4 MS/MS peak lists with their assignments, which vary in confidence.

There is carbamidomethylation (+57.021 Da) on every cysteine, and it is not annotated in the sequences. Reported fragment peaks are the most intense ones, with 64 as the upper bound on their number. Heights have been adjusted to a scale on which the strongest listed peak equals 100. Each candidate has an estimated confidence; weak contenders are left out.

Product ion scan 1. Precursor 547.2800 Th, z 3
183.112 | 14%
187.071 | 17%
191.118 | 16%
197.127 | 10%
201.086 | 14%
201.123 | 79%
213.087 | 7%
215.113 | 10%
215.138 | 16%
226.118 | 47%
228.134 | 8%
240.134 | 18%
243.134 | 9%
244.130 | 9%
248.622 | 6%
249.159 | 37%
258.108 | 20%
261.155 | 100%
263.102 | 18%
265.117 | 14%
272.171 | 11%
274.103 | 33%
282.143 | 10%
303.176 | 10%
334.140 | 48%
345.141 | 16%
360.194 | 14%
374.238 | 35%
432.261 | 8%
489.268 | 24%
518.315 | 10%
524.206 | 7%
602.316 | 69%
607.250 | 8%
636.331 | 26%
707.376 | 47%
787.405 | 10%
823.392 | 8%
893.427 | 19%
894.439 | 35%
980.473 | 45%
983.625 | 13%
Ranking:
1. SLSQRSSEVEYINK, probability 30%
Peaks accounted for:
b2-H2O: 183.112
b2: 201.123
y2-NH3: 244.130
y2: 261.155
y3: 374.238
y7: 894.439

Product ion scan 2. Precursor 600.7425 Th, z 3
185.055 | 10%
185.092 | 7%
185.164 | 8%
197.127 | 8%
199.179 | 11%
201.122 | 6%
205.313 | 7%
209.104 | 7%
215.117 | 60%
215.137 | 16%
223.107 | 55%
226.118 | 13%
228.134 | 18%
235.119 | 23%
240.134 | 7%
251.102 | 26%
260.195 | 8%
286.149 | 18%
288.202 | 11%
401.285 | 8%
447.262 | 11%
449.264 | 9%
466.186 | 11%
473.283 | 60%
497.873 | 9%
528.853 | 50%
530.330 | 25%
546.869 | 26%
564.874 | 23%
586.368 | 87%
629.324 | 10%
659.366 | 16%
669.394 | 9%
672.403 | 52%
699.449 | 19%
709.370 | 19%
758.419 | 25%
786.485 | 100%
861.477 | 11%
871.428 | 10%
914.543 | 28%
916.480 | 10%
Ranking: no confident match

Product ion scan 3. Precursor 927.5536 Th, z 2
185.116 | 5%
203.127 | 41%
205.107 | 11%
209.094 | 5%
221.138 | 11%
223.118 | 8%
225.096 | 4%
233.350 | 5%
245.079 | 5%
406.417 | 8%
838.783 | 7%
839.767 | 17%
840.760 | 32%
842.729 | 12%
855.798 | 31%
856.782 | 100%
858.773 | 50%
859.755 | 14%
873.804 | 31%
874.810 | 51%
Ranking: no peptide assigned

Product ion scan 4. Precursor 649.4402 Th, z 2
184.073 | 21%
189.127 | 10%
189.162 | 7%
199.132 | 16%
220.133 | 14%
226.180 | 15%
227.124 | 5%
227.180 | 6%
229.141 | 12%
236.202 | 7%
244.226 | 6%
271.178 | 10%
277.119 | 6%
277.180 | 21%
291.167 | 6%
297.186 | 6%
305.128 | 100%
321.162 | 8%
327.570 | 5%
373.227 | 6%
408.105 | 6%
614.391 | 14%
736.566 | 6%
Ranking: unassigned

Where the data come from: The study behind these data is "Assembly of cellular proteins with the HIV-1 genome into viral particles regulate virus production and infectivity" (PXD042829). The biological material was derived from Homo sapiens. The digesting enzyme was trypsin. Recorded on Q Exactive. Note that fragments of known charge are reported as if singly charged.